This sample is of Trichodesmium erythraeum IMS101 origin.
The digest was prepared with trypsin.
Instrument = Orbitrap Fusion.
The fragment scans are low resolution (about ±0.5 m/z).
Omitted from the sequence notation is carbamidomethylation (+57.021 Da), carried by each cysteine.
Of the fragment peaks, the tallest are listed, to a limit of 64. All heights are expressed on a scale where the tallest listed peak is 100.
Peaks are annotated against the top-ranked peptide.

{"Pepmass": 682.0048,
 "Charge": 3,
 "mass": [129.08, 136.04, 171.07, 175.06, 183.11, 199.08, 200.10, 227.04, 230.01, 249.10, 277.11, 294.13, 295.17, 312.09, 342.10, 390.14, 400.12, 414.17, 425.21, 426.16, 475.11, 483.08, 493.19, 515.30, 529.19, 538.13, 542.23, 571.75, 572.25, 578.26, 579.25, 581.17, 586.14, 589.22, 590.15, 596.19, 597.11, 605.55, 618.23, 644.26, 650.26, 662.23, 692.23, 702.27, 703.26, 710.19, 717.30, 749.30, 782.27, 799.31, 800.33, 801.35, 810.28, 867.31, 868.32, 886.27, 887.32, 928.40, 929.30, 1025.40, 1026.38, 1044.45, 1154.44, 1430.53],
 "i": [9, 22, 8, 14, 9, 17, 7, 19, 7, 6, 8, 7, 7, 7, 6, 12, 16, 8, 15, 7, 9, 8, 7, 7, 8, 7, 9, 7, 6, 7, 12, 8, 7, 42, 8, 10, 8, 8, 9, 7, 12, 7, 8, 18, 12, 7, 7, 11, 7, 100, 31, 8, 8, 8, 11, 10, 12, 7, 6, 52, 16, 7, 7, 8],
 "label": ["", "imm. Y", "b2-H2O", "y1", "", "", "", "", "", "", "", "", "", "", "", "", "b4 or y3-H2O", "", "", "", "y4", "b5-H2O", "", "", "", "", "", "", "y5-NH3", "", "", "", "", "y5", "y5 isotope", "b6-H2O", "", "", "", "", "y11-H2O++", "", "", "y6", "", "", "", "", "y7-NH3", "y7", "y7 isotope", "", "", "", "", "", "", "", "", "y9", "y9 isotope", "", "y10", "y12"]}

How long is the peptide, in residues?
18 residues.

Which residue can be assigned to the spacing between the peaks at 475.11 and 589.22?
Gap of 114.11 observed, consistent with residue mass 114.04 for asparagine (N).

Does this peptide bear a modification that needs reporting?
No.

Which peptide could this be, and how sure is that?
STNPTIIYEPEPLNGNER - 99%